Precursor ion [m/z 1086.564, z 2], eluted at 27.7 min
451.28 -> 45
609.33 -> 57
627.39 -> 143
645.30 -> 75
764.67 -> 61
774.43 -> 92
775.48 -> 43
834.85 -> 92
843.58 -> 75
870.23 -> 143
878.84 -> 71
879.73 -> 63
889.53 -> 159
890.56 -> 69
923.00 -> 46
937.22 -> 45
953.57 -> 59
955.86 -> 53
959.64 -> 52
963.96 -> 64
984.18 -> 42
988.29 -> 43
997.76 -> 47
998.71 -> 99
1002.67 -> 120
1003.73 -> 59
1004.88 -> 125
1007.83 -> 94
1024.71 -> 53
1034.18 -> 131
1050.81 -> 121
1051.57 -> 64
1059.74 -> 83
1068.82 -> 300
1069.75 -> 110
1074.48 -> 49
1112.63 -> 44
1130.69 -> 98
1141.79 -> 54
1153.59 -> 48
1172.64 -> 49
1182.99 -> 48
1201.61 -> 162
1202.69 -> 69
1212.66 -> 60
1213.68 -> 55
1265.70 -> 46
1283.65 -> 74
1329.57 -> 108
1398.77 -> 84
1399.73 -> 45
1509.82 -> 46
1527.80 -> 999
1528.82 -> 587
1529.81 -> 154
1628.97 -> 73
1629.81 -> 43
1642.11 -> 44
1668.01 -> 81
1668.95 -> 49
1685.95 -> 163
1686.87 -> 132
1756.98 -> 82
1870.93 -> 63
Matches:
* ASSGIAGTPTQAQIDSGVLDGVK (0.99)
PTMs: none | Calculated mass: 2171.1070 Da | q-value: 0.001 | Protein match: Flavoprotein_subunit-like_protein (LINF_070013900, A0A6L0WII9) | Location: 54-76 | Protein's organism: Leishmania infantum
Peaks accounted for:
451.28 -> 45 none
609.33 -> 57 none
627.39 -> 143 b8-H2O
645.30 -> 75 b8
764.67 -> 61 y15++
774.43 -> 92 y8
775.48 -> 43 y8 iso1
834.85 -> 92 none
843.58 -> 75 none
870.23 -> 143 y18-H2O++
878.84 -> 71 none
879.73 -> 63 none
889.53 -> 159 y9
890.56 -> 69 y9 iso1
923.00 -> 46 none
937.22 -> 45 none
953.57 -> 59 b11-H2O
955.86 -> 53 none
959.64 -> 52 none
963.96 -> 64 none
984.18 -> 42 none
988.29 -> 43 none
997.76 -> 47 none
998.71 -> 99 y21-H2O++
1002.67 -> 120 y10
1003.73 -> 59 y10 iso1
1004.88 -> 125 none
1007.83 -> 94 y21++
1024.71 -> 53 b12-H2O
1034.18 -> 131 none
1050.81 -> 121 none
1051.57 -> 64 none
1059.74 -> 83 none
1068.82 -> 300 none
1069.75 -> 110 none
1074.48 -> 49 none
1112.63 -> 44 y11-H2O
1130.69 -> 98 y11
1141.79 -> 54 none
1153.59 -> 48 b13-NH3
1172.64 -> 49 none
1182.99 -> 48 none
1201.61 -> 162 y12
1202.69 -> 69 y12 iso1
1212.66 -> 60 none
1213.68 -> 55 none
1265.70 -> 46 b14-H2O
1283.65 -> 74 b14
1329.57 -> 108 y13
1398.77 -> 84 b15
1399.73 -> 45 b15 iso1
1509.82 -> 46 y15-H2O
1527.80 -> 999 y15
1528.82 -> 587 y15 iso1
1529.81 -> 154 none
1628.97 -> 73 y16
1629.81 -> 43 y16 iso1
1642.11 -> 44 none
1668.01 -> 81 y17-H2O
1668.95 -> 49 none
1685.95 -> 163 y17
1686.87 -> 132 y17 iso1
1756.98 -> 82 y18
1870.93 -> 63 none

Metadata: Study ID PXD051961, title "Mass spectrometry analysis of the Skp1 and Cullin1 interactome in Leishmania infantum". This sample is of Leishmania infantum origin. Sample conditions: material: promastigote cells; genotype: 3xmyc-mCherry::CUL1 tagged; treatment: anti-myc pull-down, bait CUL1; extract: anti-myc immunoprecipitate, on-bead tryptic digest. Digestion protease: trypsin. The measurements used LTQ Orbitrap Velos as the mass spectrometer and CID for fragmentation. The fragment scans are low resolution (about ±0.5 m/z).